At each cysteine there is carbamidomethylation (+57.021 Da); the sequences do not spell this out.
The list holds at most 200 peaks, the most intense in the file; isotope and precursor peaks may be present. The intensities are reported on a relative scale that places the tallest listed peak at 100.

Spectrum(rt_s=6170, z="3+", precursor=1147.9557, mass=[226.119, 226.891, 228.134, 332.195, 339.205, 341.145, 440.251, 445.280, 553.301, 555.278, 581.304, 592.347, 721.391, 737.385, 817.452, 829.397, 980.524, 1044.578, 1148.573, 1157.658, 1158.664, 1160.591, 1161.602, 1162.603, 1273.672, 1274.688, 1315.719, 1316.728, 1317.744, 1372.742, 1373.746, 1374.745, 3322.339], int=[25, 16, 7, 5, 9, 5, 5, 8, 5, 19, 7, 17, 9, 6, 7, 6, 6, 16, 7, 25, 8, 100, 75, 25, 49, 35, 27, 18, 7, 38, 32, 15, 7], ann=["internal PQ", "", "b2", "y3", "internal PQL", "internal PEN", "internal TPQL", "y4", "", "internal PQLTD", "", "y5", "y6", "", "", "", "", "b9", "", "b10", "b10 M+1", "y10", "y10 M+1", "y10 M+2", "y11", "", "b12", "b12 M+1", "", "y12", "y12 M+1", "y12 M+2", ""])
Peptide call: VQIKFEEGIIGTPQLTDSIVLPENVEFLGQK
Reliability: 90%
Mass error: +0.3 ppm | Matched intensity: 83% | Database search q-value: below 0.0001 | Organism: Solanum lycopersicum | Measured neutral mass: 3440.845 Da

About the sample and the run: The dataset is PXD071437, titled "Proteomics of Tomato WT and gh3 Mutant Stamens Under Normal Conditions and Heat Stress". Organism of origin: Solanum lycopersicum. Conditions of this sample: strain: Micro-Tom; material: stamens from 10 mm floral buds. The proteins had been digested by trypsin. The experiment used Q Exactive as its mass spectrometer.